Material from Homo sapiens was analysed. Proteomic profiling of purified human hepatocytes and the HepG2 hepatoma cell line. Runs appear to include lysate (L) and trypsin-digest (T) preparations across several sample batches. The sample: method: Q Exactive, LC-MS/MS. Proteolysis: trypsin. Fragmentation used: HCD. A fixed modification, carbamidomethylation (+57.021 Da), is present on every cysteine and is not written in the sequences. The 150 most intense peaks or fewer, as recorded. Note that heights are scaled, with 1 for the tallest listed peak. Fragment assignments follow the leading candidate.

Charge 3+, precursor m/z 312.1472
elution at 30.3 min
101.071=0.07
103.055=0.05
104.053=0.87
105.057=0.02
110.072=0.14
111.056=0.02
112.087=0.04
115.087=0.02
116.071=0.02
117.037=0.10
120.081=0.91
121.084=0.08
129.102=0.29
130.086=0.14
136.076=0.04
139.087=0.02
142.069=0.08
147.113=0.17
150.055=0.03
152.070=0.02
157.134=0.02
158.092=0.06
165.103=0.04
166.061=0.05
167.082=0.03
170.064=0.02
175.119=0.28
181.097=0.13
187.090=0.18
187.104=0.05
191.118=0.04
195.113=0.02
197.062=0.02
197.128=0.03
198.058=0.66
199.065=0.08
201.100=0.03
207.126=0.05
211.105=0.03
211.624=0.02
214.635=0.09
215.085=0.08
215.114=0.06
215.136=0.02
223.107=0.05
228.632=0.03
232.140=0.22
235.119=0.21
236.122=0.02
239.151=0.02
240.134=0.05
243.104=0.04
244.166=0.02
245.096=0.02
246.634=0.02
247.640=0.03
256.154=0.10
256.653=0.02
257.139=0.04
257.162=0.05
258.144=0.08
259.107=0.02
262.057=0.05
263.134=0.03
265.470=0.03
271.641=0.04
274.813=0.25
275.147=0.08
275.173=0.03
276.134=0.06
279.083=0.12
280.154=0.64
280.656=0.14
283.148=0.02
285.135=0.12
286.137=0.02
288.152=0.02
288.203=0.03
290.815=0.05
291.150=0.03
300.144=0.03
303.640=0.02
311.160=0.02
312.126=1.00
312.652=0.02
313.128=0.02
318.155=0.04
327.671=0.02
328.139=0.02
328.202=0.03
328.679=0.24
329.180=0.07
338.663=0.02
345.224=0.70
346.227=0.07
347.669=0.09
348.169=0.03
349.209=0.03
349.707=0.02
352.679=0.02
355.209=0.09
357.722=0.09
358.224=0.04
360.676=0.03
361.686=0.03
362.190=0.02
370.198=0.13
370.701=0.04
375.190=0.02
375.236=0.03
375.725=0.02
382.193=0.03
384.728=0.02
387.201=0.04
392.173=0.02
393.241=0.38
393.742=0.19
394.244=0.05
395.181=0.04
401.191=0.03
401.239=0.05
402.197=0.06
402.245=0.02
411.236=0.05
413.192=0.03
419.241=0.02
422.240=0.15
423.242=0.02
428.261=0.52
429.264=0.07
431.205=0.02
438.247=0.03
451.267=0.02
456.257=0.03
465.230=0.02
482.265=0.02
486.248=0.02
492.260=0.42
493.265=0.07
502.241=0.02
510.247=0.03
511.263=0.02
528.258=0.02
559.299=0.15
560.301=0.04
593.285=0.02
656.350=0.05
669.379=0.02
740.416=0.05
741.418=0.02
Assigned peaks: 147.113 -> y1 +K | 275.173 -> y2 +Q | 422.240 -> y3 +F | 211.624 -> y3(2+) | 559.299 -> y4 +H | 280.154 -> y4(2+) | 187.104 -> y4(3+) | 656.350 -> y5 +P | 328.679 -> y5(2+) | 402.197 -> y6(2+) +M(+15.99) | 279.083 -> b2 +MM(+15.99) | 129.102 -> y1-H2O | 130.086 -> y1-NH3 | 257.162 -> y2-H2O | 258.144 -> y2-NH3 | 271.641 -> y4-NH3(2+) | 370.198 -> y6-CH4SO(2+) | 215.085 -> b2-CH4SO | 290.815 -> parent-CH4SO(3+) | 413.192 -> int. HFQ | 510.247 -> int. PHFQ | 101.071 -> Imm-Q | 104.053 -> Imm-M | 110.072 -> Imm-H | 120.081 -> Imm-F | 105.057 -> Imm-M 13C | 121.084 -> Imm-F 13C | 280.656 -> y4(2+) 13C | 291.150 -> parent-CH4SO(3+) 13C | 329.180 -> y5(2+) 13C | 370.701 -> y6-CH4SO(2+) 13C | 423.242 -> y3 13C | 560.301 -> y4 13C
Peptide call: MM(+15.99)PHFQK [95%]
Modifications: oxidation on M2
Molecular formula: C41H63N11O10S2
Calculated monoisotopic mass: 933.4201 Da
Cleavages seen: 6 of 6
Protein match: Protein disulfide-isomerase A5 (PDIA5, Q14554)
Observed mass: 933.420 Da
Order not fixed by the main ion series: none